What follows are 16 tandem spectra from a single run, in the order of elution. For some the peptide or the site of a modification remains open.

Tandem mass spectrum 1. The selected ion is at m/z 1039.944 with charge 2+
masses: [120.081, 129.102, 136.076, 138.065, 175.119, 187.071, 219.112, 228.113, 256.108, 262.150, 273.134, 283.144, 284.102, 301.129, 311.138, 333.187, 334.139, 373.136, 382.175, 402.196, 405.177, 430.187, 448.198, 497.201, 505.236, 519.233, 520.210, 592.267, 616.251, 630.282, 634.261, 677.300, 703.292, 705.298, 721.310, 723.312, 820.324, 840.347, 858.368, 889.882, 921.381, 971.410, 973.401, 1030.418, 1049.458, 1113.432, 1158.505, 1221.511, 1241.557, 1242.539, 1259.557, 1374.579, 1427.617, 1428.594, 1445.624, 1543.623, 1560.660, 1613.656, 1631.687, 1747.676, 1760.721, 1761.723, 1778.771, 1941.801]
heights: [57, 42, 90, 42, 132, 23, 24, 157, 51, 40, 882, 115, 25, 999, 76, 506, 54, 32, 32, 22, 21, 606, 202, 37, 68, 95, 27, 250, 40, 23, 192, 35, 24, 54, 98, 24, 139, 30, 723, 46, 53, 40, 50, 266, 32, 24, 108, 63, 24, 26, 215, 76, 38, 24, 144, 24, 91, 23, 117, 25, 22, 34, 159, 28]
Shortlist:
#1 HYFADADTKGDHESGDASR (confidence 0.99)
Molecular formula: C86H123N27O34; Intensity explained: 90%; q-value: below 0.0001; Neutral mass: 2077.873 Da; Stretches of unproven order: G15-D16
Peak annotations: 175.119 = y1, 262.150 = y2, 333.187 = y3, 505.236 = y5, 592.267 = y6, 721.310 = y7, 858.368 = y8, 973.401 = y9, 1030.418 = y10, 1158.505 = y11, 1259.557 = y12, 630.282 = y12 2+, 1374.579 = y13, 1445.624 = y14, 723.312 = y14 2+, 1560.660 = y15, 889.882 = y17 2+, 1941.801 = y18, 971.410 = y18 2+, 301.129 = b2, 448.198 = b3, 519.233 = b4, 634.261 = b5, 705.298 = b6, 820.324 = b7, 1049.458 = b9, 1221.511 = b11, 1241.557 = y12-H2O, 1242.539 = y12-NH3, 1427.617 = y14-H2O, 1428.594 = y14-NH3, 1543.623 = y15-NH3, 1761.723 = y17-NH3, 430.187 = b3-H2O, 616.251 = b5-H2O, 1613.656 = b15-H2O, 273.134 = a2, 677.300 = a6, 187.071 = int(AD), 219.112 = int(FA), 283.144 = int(YF-CO), 311.138 = int(YF), 334.139 = int(FAD), 373.136 = int(ADAD), 382.175 = int(YFA), 402.196 = int(DTKG), 405.177 = int(FADA), 497.201 = int(YFAD), 120.081 = imm F, 136.076 = imm Y

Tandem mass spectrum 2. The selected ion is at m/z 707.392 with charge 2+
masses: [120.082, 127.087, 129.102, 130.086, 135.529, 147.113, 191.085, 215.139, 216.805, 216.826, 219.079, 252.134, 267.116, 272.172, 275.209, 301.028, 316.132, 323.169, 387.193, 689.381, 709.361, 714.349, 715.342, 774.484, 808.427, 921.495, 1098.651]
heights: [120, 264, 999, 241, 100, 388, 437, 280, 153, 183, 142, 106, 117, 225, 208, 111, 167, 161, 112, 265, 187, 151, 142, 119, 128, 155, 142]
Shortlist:
#1 M(+15.99)APPQVSAEVLKK (confidence 0.90)
Molecular formula: C62H108N16O19S; Intensity explained: 52%; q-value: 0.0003; Protein's organism: Proteus mirabilis; Neutral mass: 1412.769 Da; Stretches of unproven order: M1-A2, P4-L11
Peak annotations: 147.113 = y1, 275.209 = y2, 1098.651 = y10, 219.079 = b2, 316.132 = b3, 129.102 = y1-H2O, 130.086 = y1-NH3, 252.134 = b3-CH4SO, 191.085 = a2, 323.169 = int(PPQ)

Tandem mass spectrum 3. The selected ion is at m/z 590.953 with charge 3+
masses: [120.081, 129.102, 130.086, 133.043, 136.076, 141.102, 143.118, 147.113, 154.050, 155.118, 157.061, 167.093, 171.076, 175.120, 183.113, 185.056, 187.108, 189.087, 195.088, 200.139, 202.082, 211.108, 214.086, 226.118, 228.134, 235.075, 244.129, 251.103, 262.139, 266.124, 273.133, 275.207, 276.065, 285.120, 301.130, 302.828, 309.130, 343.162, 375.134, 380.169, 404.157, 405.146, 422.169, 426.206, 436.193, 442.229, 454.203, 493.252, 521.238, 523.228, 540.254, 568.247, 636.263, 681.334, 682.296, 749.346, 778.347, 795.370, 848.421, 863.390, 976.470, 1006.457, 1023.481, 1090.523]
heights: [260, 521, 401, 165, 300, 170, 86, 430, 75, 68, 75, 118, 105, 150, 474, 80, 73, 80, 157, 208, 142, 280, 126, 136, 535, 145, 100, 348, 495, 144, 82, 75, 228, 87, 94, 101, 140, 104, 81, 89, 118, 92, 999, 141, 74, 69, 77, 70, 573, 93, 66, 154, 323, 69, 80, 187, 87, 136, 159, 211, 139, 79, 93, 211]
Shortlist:
#1 INSTAGHNLNLDVC(+57.02)DK (confidence 0.99)
Molecular formula: C72H119N23O27S; Intensity explained: 65%; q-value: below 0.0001; Protein's organism: Proteus mirabilis; Neutral mass: 1769.837 Da; Stretches of unproven order: I1-N2, S3-H7
Peak annotations: 147.113 = y1, 262.139 = y2, 422.169 = y3, 521.238 = y4, 636.263 = y5, 749.346 = y6, 863.390 = y7, 976.470 = y8, 1090.523 = y9, 228.134 = b2, 681.334 = b7, 795.370 = b8, 129.102 = y1-H2O, 130.086 = y1-NH3, 244.129 = y2-H2O, 404.157 = y3-H2O, 405.146 = y3-NH3, 211.108 = b2-NH3, 778.347 = b8-NH3, 200.139 = a2, 167.093 = int(GH-CO), 171.076 = int(ST-H2O), 189.087 = int(ST), 195.088 = int(GH), 202.082 = int(NS), 266.124 = int(AGH), 276.065 = int(C(+57.02)D), 309.130 = int(GHN), 343.162 = int(NLD), 375.134 = int(DVC(+57.02)), 380.169 = int(AGHN), 442.229 = int(NLDV), 133.043 = imm C(cam)

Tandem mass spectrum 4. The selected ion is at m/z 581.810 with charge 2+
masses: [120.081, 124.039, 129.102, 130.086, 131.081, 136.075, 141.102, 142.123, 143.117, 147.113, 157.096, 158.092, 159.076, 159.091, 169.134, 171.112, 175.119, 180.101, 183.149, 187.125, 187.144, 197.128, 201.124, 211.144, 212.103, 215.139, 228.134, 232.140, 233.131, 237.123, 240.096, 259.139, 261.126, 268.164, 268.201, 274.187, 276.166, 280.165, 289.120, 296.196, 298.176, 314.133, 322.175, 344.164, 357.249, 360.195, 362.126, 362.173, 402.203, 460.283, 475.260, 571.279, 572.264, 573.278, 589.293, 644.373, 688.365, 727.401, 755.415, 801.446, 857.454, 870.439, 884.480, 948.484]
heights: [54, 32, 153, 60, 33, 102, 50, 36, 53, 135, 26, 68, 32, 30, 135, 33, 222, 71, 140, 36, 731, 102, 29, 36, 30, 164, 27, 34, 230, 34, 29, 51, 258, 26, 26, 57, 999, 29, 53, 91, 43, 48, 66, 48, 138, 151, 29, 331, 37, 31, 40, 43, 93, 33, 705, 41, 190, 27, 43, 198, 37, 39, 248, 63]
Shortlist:
#1 TIM(+15.99)LVPTDTR (confidence 0.99)
Molecular formula: C49H87N13O17S; Intensity explained: 69%; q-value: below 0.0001; Protein's organism: Proteus mirabilis; Neutral mass: 1161.605 Da; Stretches of unproven order: T1-I2, P6-D8
Peak annotations: 175.119 = y1, 276.166 = y2, 589.293 = y5, 688.365 = y6, 801.446 = y7, 948.484 = y8, 215.139 = b2, 362.173 = b3, 475.260 = b4, 158.092 = y1-NH3, 259.139 = y2-NH3, 571.279 = y5-H2O, 572.264 = y5-NH3, 884.480 = y8-CH4SO, 197.128 = b2-H2O, 298.176 = b3-CH4SO, 344.164 = b3-H2O, 187.144 = a2, 233.131 = int(IM(+15.99)-CO), 261.126 = int(IM(+15.99)), 314.133 = int(PTD), 360.195 = int(M(+15.99)LV)

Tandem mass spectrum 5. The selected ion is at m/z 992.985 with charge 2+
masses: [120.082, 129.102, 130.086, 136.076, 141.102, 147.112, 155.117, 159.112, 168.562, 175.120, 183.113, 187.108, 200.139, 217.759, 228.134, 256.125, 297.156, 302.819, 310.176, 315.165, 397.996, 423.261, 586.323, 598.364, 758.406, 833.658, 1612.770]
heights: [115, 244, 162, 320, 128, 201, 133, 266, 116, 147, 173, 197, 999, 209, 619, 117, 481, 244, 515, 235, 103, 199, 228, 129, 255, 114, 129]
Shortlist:
#1 NISVNDGGNQEVTAYIYK (confidence 0.90)
Molecular formula: C86H133N23O31; Intensity explained: 73%; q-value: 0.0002; Protein's organism: Proteus mirabilis; Neutral mass: 1983.955 Da; Stretches of unproven order: N1-I2, V4-V12, T13-A14
Peak annotations: 147.112 = y1, 310.176 = y2, 423.261 = y3, 586.323 = y4, 758.406 = y6, 228.134 = b2, 315.165 = b3, 129.102 = y1-H2O, 130.086 = y1-NH3, 297.156 = b3-H2O, 200.139 = a2, 159.112 = int(SV-CO), 187.108 = int(SV), 136.076 = imm Y

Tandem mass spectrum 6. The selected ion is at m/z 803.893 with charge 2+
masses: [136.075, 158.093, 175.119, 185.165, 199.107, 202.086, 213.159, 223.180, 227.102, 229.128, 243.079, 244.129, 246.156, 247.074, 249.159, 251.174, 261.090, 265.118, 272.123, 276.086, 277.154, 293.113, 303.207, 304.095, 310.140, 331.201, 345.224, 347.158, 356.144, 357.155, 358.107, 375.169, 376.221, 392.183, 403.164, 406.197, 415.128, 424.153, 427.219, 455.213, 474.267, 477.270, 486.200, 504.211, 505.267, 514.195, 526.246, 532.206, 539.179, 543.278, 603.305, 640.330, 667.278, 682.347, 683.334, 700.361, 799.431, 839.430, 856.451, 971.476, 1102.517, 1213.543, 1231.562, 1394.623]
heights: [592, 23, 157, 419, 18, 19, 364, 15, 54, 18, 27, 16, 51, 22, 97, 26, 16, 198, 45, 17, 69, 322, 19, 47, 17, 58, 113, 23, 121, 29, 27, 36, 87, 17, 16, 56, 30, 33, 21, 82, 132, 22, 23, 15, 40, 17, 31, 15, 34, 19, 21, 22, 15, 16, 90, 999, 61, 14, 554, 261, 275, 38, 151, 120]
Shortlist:
#1 VLYEMDGVPEEVAR (confidence 0.99)
Molecular formula: C70H111N17O24S; Intensity explained: 92%; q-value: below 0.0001; Protein's organism: Proteus mirabilis; Neutral mass: 1605.771 Da; Stretches of unproven order: V1-L2
Peak annotations: 175.119 = y1, 246.156 = y2, 345.224 = y3, 474.267 = y4, 603.305 = y5, 700.361 = y6, 799.431 = y7, 856.451 = y8, 971.476 = y9, 1102.517 = y10, 1231.562 = y11, 1394.623 = y12, 213.159 = b2, 376.221 = b3, 505.267 = b4, 158.093 = y1-NH3, 229.128 = y2-NH3, 682.347 = y6-H2O, 683.334 = y6-NH3, 839.430 = y8-NH3, 1213.543 = y11-H2O, 185.165 = a2, 477.270 = a4, 199.107 = int(PE-CO), 227.102 = int(PE), 243.079 = int(EM-H2O), 247.074 = int(MD), 249.159 = int(LY-CO), 261.090 = int(EM), 265.118 = int(YE-CO), 272.123 = int(DGV), 277.154 = int(LY), 293.113 = int(YE), 304.095 = int(MDG), 356.144 = int(PEE), 403.164 = int(MDGV), 406.197 = int(LYE), 424.153 = int(YEM), 455.213 = int(VPEE), 526.246 = int(PEEVA), 539.179 = int(YEMD), 136.075 = imm Y

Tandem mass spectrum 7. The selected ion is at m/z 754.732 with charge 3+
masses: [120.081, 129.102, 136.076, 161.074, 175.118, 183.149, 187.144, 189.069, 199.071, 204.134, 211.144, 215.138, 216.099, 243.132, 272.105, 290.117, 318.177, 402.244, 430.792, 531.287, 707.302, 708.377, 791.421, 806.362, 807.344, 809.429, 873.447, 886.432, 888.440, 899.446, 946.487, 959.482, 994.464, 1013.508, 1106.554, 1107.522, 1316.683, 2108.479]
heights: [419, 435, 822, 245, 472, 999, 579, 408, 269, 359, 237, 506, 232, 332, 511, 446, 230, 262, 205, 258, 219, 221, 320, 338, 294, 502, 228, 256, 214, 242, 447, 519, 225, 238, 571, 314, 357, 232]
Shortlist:
#1 RVFAYATHPIFSGNAVENIR (confidence 0.90)
Molecular formula: C103H156N30O28; Intensity explained: 38%; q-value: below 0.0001; Protein's organism: Proteus mirabilis; Neutral mass: 2261.174 Da; Stretches of unproven order: R1-A6, P9-I10, S12-V16, N18-I19
Peak annotations: 175.118 = y1, 402.244 = y3, 531.287 = y4, 959.482 = y9, 1106.554 = y10, 1316.683 = y12, 708.377 = b6, 809.429 = b7, 946.487 = b8, 886.432 = y16-NH3 2+, 791.421 = b7-H2O, 318.177 = int(VFA), 136.076 = imm Y

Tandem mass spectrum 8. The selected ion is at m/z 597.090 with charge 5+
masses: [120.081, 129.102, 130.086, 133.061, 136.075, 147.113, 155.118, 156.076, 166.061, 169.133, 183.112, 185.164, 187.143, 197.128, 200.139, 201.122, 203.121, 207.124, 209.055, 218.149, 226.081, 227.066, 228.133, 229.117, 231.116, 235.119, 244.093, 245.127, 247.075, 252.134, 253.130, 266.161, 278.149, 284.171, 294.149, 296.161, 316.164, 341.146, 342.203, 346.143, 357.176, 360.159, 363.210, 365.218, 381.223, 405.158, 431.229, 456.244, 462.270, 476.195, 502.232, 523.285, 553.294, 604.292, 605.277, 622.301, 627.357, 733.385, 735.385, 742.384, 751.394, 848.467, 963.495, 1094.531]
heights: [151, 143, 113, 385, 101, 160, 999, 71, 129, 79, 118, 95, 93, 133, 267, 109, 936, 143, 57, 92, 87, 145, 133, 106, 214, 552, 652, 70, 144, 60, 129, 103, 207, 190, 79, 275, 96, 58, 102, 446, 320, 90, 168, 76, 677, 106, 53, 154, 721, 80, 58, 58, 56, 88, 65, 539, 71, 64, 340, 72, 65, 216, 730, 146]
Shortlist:
#1 DQIVPPTINLDNQDEHC(+57.02)HLDFVPHK (confidence 0.90)
Molecular formula: C130H197N37O42S; Intensity explained: 30%; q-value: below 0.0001; Protein's organism: Proteus mirabilis; Neutral mass: 2980.414 Da; Stretches of unproven order: D1-Q2, P6-T7, I8-L19, F21-V22
Peak annotations: 147.113 = y1, 284.171 = y2, 381.223 = y3, 627.357 = y5, 742.384 = y6, 244.093 = b2, 357.176 = b3, 456.244 = b4, 553.294 = b5, 751.394 = b7, 129.102 = y1-H2O, 130.086 = y1-NH3, 266.161 = y2-H2O, 363.210 = y3-H2O, 226.081 = b2-H2O, 227.066 = b2-NH3, 733.385 = b7-H2O, 278.149 = int(PPT-H2O), 296.161 = int(PPT), 523.285 = int(PPTIN), 120.081 = imm F

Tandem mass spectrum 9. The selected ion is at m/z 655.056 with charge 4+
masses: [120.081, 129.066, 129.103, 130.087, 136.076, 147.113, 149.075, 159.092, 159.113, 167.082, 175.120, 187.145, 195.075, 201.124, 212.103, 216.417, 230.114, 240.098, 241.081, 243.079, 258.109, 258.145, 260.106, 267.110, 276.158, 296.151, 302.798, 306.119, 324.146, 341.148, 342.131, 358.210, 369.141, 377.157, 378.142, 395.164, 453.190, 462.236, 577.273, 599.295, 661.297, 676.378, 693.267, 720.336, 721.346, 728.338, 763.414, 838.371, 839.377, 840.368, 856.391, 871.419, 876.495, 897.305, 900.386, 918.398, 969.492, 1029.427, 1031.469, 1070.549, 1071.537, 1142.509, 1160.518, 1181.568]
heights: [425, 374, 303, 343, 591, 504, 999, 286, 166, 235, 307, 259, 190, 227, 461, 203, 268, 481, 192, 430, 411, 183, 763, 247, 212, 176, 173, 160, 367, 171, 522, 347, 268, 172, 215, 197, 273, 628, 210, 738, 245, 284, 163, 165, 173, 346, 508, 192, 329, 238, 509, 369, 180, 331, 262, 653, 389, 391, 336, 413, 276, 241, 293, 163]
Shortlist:
#1 MQEQYRPEDIEQTIQEHWEK (confidence 0.90)
Molecular formula: C113H169N31O39S; Intensity explained: 37%; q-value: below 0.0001; Protein's organism: Proteus mirabilis; Neutral mass: 2616.195 Da; Stretches of unproven order: M1-Q2, E3-T13
Peak annotations: 147.113 = y1, 276.158 = y2, 462.236 = y3, 599.295 = y4, 728.338 = y5, 856.391 = y6, 969.492 = y7, 260.106 = b2, 129.103 = y1-H2O, 130.087 = y1-NH3, 258.145 = y2-H2O, 839.377 = y6-NH3, 1181.568 = y9-NH3, 243.079 = b2-NH3, 342.131 = int(PED), 453.190 = int(EHW), 577.273 = int(EQYR), 136.076 = imm Y, 159.092 = imm W

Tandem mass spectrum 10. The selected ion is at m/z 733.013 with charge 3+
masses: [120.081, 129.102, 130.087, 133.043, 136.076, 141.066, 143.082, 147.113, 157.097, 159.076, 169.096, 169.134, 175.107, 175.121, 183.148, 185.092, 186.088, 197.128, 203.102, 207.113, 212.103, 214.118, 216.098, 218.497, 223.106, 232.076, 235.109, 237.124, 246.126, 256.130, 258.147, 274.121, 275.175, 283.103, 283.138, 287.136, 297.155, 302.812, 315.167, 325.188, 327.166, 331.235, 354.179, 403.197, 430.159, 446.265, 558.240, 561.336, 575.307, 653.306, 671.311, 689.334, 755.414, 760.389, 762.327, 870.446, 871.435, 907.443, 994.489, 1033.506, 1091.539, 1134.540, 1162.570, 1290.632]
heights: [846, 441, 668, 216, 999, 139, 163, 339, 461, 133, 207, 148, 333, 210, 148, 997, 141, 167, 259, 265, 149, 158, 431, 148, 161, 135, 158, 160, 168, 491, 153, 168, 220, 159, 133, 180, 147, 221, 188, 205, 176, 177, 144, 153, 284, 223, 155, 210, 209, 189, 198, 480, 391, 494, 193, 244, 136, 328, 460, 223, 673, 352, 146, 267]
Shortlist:
#1 TTAAAC(+57.02)LMTNAPSFANEDALK (confidence 0.99)
Molecular formula: C92H149N25O33S2; Intensity explained: 63%; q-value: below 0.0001; Protein's organism: Proteus mirabilis; Neutral mass: 2196.017 Da; Stretches of unproven order: A3-L7, M8-N10, A15-N16, A19-L20
Peak annotations: 147.113 = y1, 331.235 = y3, 446.265 = y4, 575.307 = y5, 760.389 = y7, 907.443 = y8, 994.489 = y9, 1091.539 = y10, 1162.570 = y11, 203.102 = b2, 689.334 = b7, 129.102 = y1-H2O, 130.087 = y1-NH3, 185.092 = b2-H2O, 256.130 = b3-H2O, 327.166 = b4-H2O, 558.240 = b6-H2O, 671.311 = b7-H2O, 175.107 = a2, 143.082 = int(AA), 169.096 = int(AP), 186.088 = int(NA), 207.113 = int(SF-CO), 214.118 = int(AAA), 216.098 = int(TN), 232.076 = int(AC(+57.02)), 235.109 = int(SF), 246.126 = int(C(+57.02)L-CO), 274.121 = int(C(+57.02)L), 287.136 = int(TNA), 315.167 = int(TAAA), 403.197 = int(APSF), 430.159 = int(ANED), 120.081 = imm F, 133.043 = imm C(cam)

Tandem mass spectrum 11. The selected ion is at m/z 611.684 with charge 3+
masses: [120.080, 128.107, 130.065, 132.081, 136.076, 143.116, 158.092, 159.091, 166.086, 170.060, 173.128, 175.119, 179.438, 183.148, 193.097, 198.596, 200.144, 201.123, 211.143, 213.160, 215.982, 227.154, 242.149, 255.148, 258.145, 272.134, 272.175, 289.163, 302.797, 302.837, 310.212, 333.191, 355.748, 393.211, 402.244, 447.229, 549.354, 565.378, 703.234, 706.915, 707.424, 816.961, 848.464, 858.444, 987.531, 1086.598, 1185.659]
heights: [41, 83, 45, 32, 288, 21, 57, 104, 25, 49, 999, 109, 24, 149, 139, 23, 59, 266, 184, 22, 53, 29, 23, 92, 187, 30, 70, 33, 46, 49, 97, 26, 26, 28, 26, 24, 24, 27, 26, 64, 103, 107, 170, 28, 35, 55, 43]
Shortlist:
#1 SIGYPLVVRPSYVLGGR (confidence 0.90)
Molecular formula: C85H137N23O22; Intensity explained: 70%; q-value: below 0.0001; Protein's organism: Proteus mirabilis; Neutral mass: 1832.030 Da; Stretches of unproven order: S1-I2, P5-R9, P10-V13
Peak annotations: 175.119 = y1, 289.163 = y3, 402.244 = y4, 848.464 = y8, 706.915 = y13 2+, 816.961 = y15 2+, 201.123 = b2, 258.145 = b3, 158.092 = y1-NH3, 272.134 = y3-NH3, 987.531 = y9-NH3, 1086.598 = y10-NH3, 1185.659 = y11-NH3, 173.128 = a2, 183.148 = int(PL-CO), 211.143 = int(PL), 213.160 = int(LV), 310.212 = int(PLV), 565.378 = int(PLVVR), 136.076 = imm Y

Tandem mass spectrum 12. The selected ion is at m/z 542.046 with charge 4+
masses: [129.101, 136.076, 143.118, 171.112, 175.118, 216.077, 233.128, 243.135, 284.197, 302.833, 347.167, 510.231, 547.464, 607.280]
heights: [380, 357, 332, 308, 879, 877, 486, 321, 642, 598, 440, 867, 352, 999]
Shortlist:
#1 LGLLEEIKPHDLTVPYGDR (confidence 0.90)
Molecular formula: C98H157N25O30; Intensity explained: 66%; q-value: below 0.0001; Protein's organism: Proteus mirabilis; Neutral mass: 2164.155 Da; Stretches of unproven order: L1-G2, L4-V14, G17-D18
Peak annotations: 175.118 = y1, 347.167 = y3, 510.231 = y4, 607.280 = y5, 171.112 = b2, 284.197 = b3, 143.118 = a2, 243.135 = int(LE), 136.076 = imm Y

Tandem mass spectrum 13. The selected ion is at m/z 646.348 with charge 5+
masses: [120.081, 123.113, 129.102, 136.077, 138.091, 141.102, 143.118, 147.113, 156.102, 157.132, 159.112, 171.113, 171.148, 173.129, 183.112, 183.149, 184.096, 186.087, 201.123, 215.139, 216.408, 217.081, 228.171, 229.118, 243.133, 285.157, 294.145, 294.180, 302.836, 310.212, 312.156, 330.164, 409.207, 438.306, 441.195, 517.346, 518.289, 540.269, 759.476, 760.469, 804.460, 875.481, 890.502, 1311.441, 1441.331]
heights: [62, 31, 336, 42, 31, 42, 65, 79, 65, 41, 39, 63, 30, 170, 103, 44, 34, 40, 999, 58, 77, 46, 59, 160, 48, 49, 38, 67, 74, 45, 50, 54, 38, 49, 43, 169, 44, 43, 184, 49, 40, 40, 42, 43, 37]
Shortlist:
#1 DLESIEVVKPIVTVKDEDVDNMLETLRK (confidence 0.60)
Neutral mass: 3226.704 Da
Peak annotations: 147.113 = y1, 517.346 = y4, 759.476 = y6, 229.118 = b2, 129.102 = y1-H2O, 540.269 = b5-H2O, 201.123 = a2, 330.164 = a3, 215.139 = int(TL), 217.081 = int(ES), 228.171 = int(VK), 243.133 = int(LE), 310.212 = int(PIV), 438.306 = int(VKPI)

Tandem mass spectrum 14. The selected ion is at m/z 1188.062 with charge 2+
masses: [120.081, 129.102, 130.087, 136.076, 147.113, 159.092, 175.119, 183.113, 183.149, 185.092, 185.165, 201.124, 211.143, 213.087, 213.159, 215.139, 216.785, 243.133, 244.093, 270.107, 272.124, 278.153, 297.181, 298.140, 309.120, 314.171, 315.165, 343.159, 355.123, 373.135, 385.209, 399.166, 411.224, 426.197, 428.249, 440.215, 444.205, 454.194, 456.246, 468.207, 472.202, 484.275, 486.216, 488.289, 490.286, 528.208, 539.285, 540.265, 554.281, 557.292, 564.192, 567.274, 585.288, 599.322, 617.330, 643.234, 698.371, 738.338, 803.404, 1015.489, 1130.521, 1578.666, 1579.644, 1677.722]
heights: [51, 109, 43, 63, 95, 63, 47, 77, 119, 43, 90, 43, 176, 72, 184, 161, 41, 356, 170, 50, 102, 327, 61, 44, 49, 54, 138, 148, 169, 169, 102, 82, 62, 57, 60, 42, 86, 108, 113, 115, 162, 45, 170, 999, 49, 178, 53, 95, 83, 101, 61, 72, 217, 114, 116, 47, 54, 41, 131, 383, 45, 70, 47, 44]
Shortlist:
#1 IEAGDVLVTDMTDPDWEPIMK (confidence 0.99)
Molecular formula: C104H163N23O36S2; Intensity explained: 74%; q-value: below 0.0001; Protein's organism: Proteus mirabilis; Neutral mass: 2374.109 Da; Stretches of unproven order: I1-E2, G4-D5, T9-T12, P14-D15, P18-I19
Peak annotations: 147.113 = y1, 278.153 = y2, 488.289 = y4, 617.330 = y5, 803.404 = y6, 1015.489 = y8, 1130.521 = y9, 1578.666 = y13, 243.133 = b2, 314.171 = b3, 486.216 = b5, 585.288 = b6, 698.371 = b7, 129.102 = y1-H2O, 130.087 = y1-NH3, 599.322 = y5-H2O, 468.207 = b5-H2O, 567.274 = b6-H2O, 215.139 = a2, 557.292 = a6, 183.113 = int(VT-H2O), 183.149 = int(PI-CO), 185.092 = int(DP-CO), 185.165 = int(VL-CO), 201.124 = int(VT), 211.143 = int(PI), 213.087 = int(DP), 213.159 = int(VL), 244.093 = int(AGD), 272.124 = int(GDV), 343.159 = int(AGDV), 373.135 = int(EAGD), 385.209 = int(GDVL), 399.166 = int(PDW), 528.208 = int(PDWE), 159.092 = imm W

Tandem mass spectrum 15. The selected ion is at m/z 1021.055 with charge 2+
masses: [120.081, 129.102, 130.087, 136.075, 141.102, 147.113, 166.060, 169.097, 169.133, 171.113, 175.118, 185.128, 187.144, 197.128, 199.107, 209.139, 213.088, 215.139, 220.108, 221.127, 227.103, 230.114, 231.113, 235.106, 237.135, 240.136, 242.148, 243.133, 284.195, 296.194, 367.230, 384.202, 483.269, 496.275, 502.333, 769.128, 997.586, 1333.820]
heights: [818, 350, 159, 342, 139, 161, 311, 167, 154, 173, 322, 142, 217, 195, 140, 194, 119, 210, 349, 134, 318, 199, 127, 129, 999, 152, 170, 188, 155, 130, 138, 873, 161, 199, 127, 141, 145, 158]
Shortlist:
#1 VHFVAVDFEPVVAEILEK (confidence 0.90)
Molecular formula: C97H149N21O27; Intensity explained: 48%; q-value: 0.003; Protein's organism: Proteus mirabilis; Neutral mass: 2040.095 Da; Stretches of unproven order: V1-H2, A5-E9, P10-E14, I15-E17
Peak annotations: 147.113 = y1, 502.333 = y4, 997.586 = y9, 237.135 = b2, 384.202 = b3, 483.269 = b4, 129.102 = y1-H2O, 130.087 = y1-NH3, 209.139 = a2, 296.194 = int(PVV), 367.230 = int(PVVA), 496.275 = int(PVVAE), 120.081 = imm F

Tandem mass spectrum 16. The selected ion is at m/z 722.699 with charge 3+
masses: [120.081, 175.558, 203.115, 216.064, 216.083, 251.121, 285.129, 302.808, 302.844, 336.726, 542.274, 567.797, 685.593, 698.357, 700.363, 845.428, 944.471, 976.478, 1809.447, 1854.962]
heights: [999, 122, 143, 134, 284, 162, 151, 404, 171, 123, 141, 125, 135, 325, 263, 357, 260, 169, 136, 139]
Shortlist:
#1 VDTRLDPFVFMFGVGYRF (confidence 0.90)
Molecular formula: C104H148N24O25S; Intensity explained: 53%; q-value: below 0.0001; Protein's organism: Proteus mirabilis; Neutral mass: 2165.075 Da; Stretches of unproven order: V1-D6, P7-F8, V9-F10, G13-V14, G15-F18
Peak annotations: 542.274 = y4, 698.357 = y6, 845.428 = y7, 976.478 = y8, 700.363 = b6, 944.471 = b8, 120.081 = imm F

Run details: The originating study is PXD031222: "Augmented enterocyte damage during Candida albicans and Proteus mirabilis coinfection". Species listed for the study: Candida albicans and Proteus mirabilis HI4320. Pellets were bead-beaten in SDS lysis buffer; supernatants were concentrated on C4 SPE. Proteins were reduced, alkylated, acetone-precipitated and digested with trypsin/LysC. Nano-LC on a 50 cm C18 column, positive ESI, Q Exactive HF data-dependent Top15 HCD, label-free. Sample conditions: strain: HI4320; medium: KBM cell culture medium; treatment: none (unconditioned medium); time: 5 h. Protein digestion was performed with trypsin. Tandem mass spectra were obtained on Q Exactive HF.